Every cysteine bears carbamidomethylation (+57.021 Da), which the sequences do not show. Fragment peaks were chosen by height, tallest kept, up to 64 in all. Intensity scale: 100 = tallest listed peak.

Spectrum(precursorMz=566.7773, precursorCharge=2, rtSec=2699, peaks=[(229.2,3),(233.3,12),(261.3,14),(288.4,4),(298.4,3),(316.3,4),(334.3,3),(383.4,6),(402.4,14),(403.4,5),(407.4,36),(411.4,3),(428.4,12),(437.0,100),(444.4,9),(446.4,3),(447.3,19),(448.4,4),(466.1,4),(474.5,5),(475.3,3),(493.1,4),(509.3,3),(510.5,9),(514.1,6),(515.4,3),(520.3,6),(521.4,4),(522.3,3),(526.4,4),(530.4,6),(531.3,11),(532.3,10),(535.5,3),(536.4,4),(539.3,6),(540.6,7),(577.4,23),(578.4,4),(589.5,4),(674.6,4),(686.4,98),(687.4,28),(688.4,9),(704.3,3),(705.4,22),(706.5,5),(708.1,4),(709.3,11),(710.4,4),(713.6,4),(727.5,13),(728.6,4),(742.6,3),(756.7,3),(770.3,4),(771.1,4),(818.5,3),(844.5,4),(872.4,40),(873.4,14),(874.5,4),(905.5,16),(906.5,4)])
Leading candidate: IFWPNQGDR
Confidence: very likely, 95%
Competing matches: none in contention
Modifications: none
Mass error: -5.4 ppm
Explained intensity: 49%
Fragment annotation: 686.4 y6 | 872.4 y7 | 437.0 y7^2+ | 510.5 y8^2+ | 261.3 b2 | 447.3 b3 | 526.4 b4-H2O | 233.3 a2 | 448.4 b3 M+1 | 687.4 y6 M+1 | 873.4 y7 M+1

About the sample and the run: Species of origin: Pseudomonas putida KT2440. Conditions of this sample: strain: KT2440; material: PHA granules; medium: M63 nitrogen-limited minimal medium with 15 mM sodium octanoate; time: 24 hours; extract: sucrose gradient granule isolation. Protein digestion was performed with trypsin. The measurements used LTQ Orbitrap Velos as the mass spectrometer and CID for fragmentation. Fragments were measured at unit resolution, so match them within 0.5 m/z.